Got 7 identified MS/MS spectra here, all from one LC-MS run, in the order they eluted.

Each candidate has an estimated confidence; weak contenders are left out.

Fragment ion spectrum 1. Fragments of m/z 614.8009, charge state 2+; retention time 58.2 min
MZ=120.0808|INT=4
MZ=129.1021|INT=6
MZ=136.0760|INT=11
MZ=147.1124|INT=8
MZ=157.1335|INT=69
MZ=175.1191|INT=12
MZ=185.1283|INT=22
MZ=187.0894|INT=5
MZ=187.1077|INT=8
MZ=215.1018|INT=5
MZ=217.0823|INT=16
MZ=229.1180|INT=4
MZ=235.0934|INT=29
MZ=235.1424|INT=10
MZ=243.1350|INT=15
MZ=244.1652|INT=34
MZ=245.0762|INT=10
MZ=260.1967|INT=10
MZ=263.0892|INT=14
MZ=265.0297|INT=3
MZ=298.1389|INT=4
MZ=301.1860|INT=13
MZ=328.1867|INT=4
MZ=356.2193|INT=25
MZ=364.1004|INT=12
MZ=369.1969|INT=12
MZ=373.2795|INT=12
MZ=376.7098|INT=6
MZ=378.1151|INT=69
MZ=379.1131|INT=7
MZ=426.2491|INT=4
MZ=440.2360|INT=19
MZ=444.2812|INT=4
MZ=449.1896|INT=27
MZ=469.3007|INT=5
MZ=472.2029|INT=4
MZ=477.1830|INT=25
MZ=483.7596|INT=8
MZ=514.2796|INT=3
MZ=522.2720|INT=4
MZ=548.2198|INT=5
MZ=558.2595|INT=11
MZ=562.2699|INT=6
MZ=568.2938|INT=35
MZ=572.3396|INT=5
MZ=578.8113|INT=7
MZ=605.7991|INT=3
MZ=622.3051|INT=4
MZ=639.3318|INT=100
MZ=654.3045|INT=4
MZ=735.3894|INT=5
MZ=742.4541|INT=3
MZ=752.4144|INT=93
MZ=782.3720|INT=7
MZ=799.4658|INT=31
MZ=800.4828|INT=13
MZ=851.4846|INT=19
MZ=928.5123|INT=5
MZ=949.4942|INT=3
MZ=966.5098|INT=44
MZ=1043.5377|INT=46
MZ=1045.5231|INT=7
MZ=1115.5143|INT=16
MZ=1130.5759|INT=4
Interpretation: LC(mmts)DVLAQAGHR, firm, 99%
Modifications: methylthio (MMTS) blocking on C2 | Share of listed intensity explained: 67% | Neutral mass: 1227.587 Da
Labelled peaks:
* 157.1335 = internal LA-28
* 175.1191 = y1
* 185.1283 = internal LA
* 187.1077 = internal DV-28
* 215.1018 = internal DV
* 235.0934 = a2
* 245.0762 = b2-18
* 263.0892 = b2
* 265.0297 = internal C(mmts)D
* 328.1867 = internal DVL
* 364.1004 = internal C(mmts)DV
* 369.1969 = y3
* 376.7098 = y7^2+
* 378.1151 = b3
* 426.2491 = y8^2+
* 440.2360 = y4
* 449.1896 = a4
* 477.1830 = b4
* 483.7596 = y9^2+
* 558.2595 = y10^2+
* 568.2938 = y5
* 605.7991 = prec-18^2+
* 622.3051 = y6-17
* 639.3318 = y6
* 735.3894 = y7-17
* 752.4144 = y7
* 851.4846 = y8
* 949.4942 = y9-17
* 966.5098 = y9
* 1115.5143 = y10

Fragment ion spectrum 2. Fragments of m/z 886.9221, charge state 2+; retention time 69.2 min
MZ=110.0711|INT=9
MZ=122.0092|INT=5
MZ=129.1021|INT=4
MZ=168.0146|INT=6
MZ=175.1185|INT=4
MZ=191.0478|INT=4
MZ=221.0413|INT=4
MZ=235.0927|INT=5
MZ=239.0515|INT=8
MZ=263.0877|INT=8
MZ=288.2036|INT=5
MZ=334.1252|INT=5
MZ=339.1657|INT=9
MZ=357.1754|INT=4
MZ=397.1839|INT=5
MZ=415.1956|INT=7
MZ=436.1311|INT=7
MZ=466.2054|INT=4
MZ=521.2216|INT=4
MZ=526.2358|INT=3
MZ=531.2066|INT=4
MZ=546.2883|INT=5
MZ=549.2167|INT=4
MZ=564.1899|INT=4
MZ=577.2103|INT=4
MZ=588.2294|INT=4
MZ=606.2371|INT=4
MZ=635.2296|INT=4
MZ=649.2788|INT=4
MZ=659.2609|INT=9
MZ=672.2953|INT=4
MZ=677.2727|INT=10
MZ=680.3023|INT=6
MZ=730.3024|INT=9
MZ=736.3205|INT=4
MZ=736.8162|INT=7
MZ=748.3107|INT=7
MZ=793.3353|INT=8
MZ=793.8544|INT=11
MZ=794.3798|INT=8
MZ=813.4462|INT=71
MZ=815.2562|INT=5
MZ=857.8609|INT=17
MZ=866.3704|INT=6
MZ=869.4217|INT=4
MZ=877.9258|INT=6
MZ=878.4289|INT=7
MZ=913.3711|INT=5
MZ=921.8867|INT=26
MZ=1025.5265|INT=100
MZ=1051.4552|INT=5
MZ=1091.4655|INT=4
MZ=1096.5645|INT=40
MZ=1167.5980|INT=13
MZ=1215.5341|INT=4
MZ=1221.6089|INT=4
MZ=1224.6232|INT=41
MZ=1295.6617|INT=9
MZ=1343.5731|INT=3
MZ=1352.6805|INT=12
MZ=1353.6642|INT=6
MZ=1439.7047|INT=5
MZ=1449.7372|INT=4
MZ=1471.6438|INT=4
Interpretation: LC(mmts)ASGAGAAPDPAVEEIR, firm, 99%
Modifications: methylthio (MMTS) blocking on C2 | Share of listed intensity explained: 61% | Neutral mass: 1771.830 Da
Labelled peaks:
* 175.1185 = y1
* 221.0413 = internal C(mmts)A
* 235.0927 = a2
* 263.0877 = b2
* 288.2036 = y2
* 334.1252 = b3
* 521.2216 = a6
* 531.2066 = b6-18
* 546.2883 = y4
* 549.2167 = b6
* 588.2294 = b7-18
* 606.2371 = b7
* 649.2788 = a8
* 659.2609 = b8-18
* 677.2727 = b8
* 730.3024 = b9-18
* 748.3107 = b9
* 813.4462 = y7
* 1025.5265 = y9
* 1096.5645 = y10
* 1167.5980 = y11
* 1224.6232 = y12
* 1295.6617 = y13
* 1352.6805 = y14
* 1439.7047 = y15

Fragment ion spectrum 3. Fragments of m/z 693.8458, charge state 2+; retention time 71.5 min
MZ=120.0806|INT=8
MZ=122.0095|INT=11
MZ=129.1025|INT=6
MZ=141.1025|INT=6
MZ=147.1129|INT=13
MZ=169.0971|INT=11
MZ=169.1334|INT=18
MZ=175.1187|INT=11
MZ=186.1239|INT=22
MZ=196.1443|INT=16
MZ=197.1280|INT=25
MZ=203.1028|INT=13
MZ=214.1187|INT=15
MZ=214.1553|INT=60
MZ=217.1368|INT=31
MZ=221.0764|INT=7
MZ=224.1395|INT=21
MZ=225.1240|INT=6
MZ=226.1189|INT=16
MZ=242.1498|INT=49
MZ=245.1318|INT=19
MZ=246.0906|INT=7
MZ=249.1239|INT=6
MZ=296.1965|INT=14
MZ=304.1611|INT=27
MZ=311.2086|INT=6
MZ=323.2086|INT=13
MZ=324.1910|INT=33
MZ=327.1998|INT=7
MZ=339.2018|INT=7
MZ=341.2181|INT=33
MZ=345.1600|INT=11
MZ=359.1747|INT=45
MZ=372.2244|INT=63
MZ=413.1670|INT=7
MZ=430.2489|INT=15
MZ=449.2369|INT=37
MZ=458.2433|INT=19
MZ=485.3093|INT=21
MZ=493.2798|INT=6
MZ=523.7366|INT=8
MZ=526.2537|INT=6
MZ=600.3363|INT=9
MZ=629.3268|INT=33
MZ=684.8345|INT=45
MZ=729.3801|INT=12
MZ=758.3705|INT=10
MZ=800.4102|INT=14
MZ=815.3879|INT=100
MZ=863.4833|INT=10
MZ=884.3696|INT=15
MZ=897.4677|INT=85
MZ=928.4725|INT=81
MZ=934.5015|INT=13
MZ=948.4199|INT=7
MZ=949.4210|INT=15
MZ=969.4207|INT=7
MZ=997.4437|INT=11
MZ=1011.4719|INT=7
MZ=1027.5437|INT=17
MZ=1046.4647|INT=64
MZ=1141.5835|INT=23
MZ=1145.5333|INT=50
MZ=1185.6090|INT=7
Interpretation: QLVC(mmts)PAEDLPQK, firm, 99%
Modifications: methylthio (MMTS) blocking on C4 | Share of listed intensity explained: 51% | Neutral mass: 1385.677 Da
Labelled peaks:
* 129.1025 = y1-18
* 141.1025 = internal PA-28
* 147.1129 = y1
* 169.0971 = internal PA
* 214.1553 = a2
* 224.1395 = b2-18
* 225.1240 = b2-17
* 226.1189 = internal PQ
* 242.1498 = b2
* 323.2086 = b3-18
* 324.1910 = b3-17
* 339.2018 = internal LPQ
* 341.2181 = b3
* 372.2244 = y3
* 413.1670 = internal PAED
* 449.2369 = y8^2+
* 485.3093 = y4
* 523.7366 = y9^2+
* 526.2537 = internal PAEDL
* 600.3363 = y5
* 684.8345 = prec-18^2+
* 729.3801 = y6
* 800.4102 = y7
* 884.3696 = b8-18
* 897.4677 = y8
* 997.4437 = b9-18
* 1046.4647 = y9
* 1145.5333 = y10

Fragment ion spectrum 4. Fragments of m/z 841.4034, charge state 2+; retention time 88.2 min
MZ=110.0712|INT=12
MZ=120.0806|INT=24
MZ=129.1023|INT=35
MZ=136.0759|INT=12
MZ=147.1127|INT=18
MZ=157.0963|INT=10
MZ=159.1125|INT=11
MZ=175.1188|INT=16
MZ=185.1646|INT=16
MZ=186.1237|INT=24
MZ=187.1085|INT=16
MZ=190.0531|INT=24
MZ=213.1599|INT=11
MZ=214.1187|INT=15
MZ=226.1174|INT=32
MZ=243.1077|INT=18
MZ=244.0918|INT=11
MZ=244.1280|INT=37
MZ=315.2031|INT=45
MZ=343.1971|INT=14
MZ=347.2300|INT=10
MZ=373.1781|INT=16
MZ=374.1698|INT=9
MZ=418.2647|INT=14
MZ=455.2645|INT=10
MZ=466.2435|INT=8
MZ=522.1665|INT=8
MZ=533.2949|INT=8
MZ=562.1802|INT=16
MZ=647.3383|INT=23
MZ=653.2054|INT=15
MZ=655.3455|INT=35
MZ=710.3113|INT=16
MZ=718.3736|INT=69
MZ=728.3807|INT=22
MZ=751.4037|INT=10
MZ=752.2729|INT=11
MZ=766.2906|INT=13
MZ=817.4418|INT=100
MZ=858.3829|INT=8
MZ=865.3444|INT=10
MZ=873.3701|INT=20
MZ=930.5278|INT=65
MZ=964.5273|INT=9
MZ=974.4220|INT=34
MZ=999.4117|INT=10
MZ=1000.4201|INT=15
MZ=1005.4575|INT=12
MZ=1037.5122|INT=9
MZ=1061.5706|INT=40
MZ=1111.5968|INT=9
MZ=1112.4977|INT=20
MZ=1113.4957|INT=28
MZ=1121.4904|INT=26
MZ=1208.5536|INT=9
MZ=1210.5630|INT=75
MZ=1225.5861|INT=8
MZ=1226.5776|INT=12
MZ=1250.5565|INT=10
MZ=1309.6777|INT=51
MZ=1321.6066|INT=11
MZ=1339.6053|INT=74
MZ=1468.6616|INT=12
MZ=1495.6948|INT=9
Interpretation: VSGVEC(mmts)MIVANDATVK, firm, 99%
Modifications: methylthio (MMTS) blocking on C6 | Share of listed intensity explained: 53% | Neutral mass: 1680.792 Da
Labelled peaks:
* 129.1023 = y1-18
* 147.1127 = y1
* 157.0963 = internal GV
* 159.1125 = a2
* 187.1085 = b2
* 226.1174 = b3-18
* 244.1280 = b3
* 315.2031 = a4
* 343.1971 = b4
* 347.2300 = y3
* 418.2647 = y4
* 533.2949 = y5
* 647.3383 = y6
* 718.3736 = y7
* 752.2729 = b7
* 817.4418 = y8
* 865.3444 = b8
* 930.5278 = y9
* 1061.5706 = y10
* 1210.5630 = y11
* 1321.6066 = y12-18
* 1339.6053 = y12
* 1495.6948 = y14
Another precursor seems to contribute: VINQILTEMDGMSTK, charge 2, m/z 840.43; its peaks: b2 213.1599, b4 455.2645, y9 999.4117, y10 1112.4977, y11 1225.5861

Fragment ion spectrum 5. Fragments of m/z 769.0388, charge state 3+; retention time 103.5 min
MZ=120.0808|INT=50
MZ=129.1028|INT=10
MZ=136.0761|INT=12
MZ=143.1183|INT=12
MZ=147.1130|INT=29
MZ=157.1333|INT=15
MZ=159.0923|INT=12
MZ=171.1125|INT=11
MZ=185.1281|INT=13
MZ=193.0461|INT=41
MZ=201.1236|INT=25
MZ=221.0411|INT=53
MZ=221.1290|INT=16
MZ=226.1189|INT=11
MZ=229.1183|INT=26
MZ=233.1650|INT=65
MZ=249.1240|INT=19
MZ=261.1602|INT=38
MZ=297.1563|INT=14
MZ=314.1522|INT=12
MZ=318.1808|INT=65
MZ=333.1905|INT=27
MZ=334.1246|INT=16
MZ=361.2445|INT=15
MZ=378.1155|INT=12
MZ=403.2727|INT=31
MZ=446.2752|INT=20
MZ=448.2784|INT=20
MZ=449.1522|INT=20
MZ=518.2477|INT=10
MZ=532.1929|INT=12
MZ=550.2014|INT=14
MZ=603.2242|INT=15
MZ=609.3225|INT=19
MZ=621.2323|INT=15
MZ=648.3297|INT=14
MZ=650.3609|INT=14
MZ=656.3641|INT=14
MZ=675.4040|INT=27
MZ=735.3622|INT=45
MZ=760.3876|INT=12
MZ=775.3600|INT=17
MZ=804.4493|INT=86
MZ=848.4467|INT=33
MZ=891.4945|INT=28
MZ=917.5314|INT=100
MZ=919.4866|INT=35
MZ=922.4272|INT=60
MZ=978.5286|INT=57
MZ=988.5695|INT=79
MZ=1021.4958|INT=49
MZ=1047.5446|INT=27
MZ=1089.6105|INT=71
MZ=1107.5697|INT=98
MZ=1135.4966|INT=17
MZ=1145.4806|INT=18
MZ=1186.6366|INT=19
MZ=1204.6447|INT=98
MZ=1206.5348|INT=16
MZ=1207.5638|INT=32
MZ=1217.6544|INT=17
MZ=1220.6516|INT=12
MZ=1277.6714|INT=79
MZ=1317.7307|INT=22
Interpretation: VEEEVMNDQALQALSDSLGTR, good, 90%
Modifications: none | Share of listed intensity explained: 13% | Neutral mass: 2304.095 Da
Labelled peaks:
* 201.1236 = a2
* 229.1183 = b2
* 333.1905 = y3
* 446.2752 = y4
* 648.3297 = y6
* 735.3622 = y7
* 848.4467 = y8
* 919.4866 = y9
* 1047.5446 = y10
* 1145.4806 = b10
Another precursor seems to contribute: AC(mmts)IDTALENLSTLK, charge 2, m/z 769.38; its peaks: y1 147.1130, b2 221.0411, b3 334.1246, y3 361.2445, y4 448.2784, b4 449.1522, b5 550.2014, y6 675.4040, y7 804.4493, y8 917.5314, y9 988.5695, y10 1089.6105, y11 1204.6447, y12 1317.7307

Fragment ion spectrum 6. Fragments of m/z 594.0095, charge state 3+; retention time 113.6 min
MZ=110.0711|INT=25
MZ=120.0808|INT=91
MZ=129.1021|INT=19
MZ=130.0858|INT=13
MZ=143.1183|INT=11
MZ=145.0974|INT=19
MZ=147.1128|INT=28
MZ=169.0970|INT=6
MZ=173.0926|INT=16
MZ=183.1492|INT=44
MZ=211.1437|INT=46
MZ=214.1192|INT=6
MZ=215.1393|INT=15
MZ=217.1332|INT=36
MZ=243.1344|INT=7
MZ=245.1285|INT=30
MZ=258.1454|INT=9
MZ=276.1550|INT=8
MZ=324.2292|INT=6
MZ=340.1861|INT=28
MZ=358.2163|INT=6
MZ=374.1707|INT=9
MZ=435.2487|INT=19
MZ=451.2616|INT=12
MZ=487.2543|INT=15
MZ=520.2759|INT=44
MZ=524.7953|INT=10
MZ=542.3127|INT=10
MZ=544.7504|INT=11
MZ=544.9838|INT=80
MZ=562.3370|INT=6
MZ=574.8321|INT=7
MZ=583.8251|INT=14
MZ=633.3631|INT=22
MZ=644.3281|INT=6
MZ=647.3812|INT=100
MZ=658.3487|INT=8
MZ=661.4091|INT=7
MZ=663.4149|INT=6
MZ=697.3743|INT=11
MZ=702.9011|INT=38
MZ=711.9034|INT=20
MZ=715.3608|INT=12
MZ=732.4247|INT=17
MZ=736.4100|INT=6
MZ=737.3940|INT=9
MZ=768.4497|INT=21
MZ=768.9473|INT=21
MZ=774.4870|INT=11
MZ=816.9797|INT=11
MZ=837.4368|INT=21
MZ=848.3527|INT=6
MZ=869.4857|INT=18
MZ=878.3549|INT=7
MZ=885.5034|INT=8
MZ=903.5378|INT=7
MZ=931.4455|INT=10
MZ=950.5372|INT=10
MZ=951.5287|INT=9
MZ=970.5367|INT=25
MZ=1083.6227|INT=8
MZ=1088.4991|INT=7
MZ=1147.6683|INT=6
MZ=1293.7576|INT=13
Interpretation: FPLEPLITHVLPFEK, firm, 99%
Modifications: none | Share of listed intensity explained: 77% | Neutral mass: 1779.007 Da
Labelled peaks:
* 110.0711 = immonium H
* 120.0808 = immonium F
* 129.1021 = y1-18
* 130.0858 = y1-17
* 147.1128 = y1
* 183.1492 = internal PL-28
* 211.1437 = internal PL
* 215.1393 = internal IT
* 217.1332 = a2
* 243.1344 = internal LE
* 245.1285 = b2
* 258.1454 = y2-18
* 276.1550 = y2
* 324.2292 = internal PLI
* 340.1861 = internal PLE
* 358.2163 = b3
* 374.1707 = internal PFE
* 435.2487 = y7^2+
* 487.2543 = b4
* 520.2759 = y4
* 524.7953 = b9^2+
* 542.3127 = y9^2+
* 544.9838 = y14^3+
* 562.3370 = internal PLITH
* 633.3631 = y5
* 647.3812 = y11^2+
* 702.9011 = y12-18^2+
* 711.9034 = y12^2+
* 732.4247 = y6
* 768.4497 = y13^2+
* 768.9473 = y13^2+ M+1
* 816.9797 = y14^2+
* 869.4857 = y7
* 970.5367 = y8
* 1083.6227 = y9
* 1293.7576 = y11

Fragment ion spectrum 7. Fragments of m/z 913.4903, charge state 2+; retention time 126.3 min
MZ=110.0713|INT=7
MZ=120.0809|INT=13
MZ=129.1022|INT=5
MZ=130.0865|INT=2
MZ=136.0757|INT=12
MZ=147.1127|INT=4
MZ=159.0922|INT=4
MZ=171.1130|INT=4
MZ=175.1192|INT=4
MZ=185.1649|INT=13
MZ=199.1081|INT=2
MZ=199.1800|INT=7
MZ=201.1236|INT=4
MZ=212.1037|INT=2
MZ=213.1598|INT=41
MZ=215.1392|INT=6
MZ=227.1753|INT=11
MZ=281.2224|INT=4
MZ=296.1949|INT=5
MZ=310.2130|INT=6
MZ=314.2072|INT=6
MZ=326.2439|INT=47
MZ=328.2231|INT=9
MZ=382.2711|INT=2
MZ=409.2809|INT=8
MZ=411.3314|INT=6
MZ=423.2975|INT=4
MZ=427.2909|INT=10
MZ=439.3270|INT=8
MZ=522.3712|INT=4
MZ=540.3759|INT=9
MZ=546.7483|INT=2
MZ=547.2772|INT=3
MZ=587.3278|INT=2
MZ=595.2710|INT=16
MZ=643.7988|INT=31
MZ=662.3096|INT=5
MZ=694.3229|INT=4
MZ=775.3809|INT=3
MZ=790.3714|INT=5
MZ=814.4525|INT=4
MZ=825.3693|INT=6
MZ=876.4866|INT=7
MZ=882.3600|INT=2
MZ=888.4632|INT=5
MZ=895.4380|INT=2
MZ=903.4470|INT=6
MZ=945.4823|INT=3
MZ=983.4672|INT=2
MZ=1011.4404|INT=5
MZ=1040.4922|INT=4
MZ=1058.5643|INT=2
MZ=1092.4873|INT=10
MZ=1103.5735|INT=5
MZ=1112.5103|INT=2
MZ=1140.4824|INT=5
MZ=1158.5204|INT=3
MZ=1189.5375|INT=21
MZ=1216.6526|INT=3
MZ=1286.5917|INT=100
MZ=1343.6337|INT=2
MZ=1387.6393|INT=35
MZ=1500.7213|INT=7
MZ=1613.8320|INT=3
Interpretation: VILITPPPLC(mmts)EAAWEK, firm, 99%
Modifications: methylthio (MMTS) blocking on C10 | Share of listed intensity explained: 70% | Neutral mass: 1824.966 Da
Labelled peaks:
* 129.1022 = y1-18
* 130.0865 = y1-17
* 147.1127 = y1
* 159.0922 = immonium W
* 171.1130 = internal TP-28
* 185.1649 = a2
* 199.1081 = internal TP
* 199.1800 = internal IL-28
* 213.1598 = b2
* 215.1392 = internal IT
* 227.1753 = internal IL
* 310.2130 = internal LIT-18
* 326.2439 = b3
* 328.2231 = internal LIT
* 411.3314 = a4
* 439.3270 = b4
* 540.3759 = b5
* 546.7483 = y9^2+
* 595.2710 = y10^2+
* 643.7988 = y11^2+
* 694.3229 = y12^2+
* 1092.4873 = y9
* 1189.5375 = y10
* 1286.5917 = y11
* 1387.6393 = y12
* 1500.7213 = y13

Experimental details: Species of origin: Rattus norvegicus. Sample conditions: strain: BXH6 recombinant inbred; material: liver; genotype: Tuft1 nonsense mutant. The protein sample was treated with trypsin for digestion. The peptide ions were fragmented by HCD; the mass spectrometer was Orbitrap Exploris 480.